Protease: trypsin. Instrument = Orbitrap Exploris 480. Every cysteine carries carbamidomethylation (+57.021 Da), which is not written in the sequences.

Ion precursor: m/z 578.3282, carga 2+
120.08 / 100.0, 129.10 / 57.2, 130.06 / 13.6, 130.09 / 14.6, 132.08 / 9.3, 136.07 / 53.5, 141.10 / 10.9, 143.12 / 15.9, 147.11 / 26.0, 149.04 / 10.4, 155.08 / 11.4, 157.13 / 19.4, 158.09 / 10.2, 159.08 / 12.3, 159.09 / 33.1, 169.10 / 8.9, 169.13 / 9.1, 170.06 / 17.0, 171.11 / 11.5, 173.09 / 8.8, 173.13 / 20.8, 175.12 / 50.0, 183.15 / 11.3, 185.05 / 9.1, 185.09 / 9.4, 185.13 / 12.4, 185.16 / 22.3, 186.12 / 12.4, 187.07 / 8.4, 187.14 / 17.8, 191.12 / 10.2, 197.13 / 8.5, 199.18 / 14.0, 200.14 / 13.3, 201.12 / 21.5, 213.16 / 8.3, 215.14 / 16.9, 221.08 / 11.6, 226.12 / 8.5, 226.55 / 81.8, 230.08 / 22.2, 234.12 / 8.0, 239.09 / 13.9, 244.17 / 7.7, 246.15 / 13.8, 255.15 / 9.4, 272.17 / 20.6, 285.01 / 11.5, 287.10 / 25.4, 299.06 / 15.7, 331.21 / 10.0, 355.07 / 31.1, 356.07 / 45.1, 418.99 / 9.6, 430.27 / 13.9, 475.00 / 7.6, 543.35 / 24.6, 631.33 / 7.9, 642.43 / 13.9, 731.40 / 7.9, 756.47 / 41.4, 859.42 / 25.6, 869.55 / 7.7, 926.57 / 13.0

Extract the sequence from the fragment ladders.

Neutral precursor mass: 1154.642 Da, from m/z 578.3282 at charge 2+.

y ions read from the C-terminal end; the starting point is water plus a proton (19.018):
y1 175.12: +156.10 = R
y(n) 331.21: +156.09 = a gap that could be R, or G + V
y(n) 430.27: +99.06 = V
y(n) 543.35: +113.08 = L/I
y(n) 642.43: +99.08 = V
y(n) 756.47: +114.04 = N
y(n) 869.55: +113.08 = L/I
y(n) 926.57: +57.02 = G
Delta (MH+ - last y): 229.08 = a gap that could be D + N

b series read N-terminus first; origin at a proton (1.007):
b2 230.08: +229.07 = a gap that could be D + N
b3 287.10: +57.02 = G

These singly charged ions give only part of the sequence: {229.07}GLNVLV{156.09}R. L = Leu or Ile.

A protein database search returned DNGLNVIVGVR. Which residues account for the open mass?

229.07 Da is DN, whose residues add up to 229.070.
156.09 Da is GV, whose residues add up to 156.090.
The whole peptide comes to 1154.641 Da, against 1154.642 measured.

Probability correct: 99%
Ion assignments:
158.09 → y1-NH3
175.12 → y1
230.08 → b2
287.10 → b3
331.21 → y3
430.27 → y4
543.35 → y5
642.43 → y6
756.47 → y7
869.55 → y8
926.57 → y9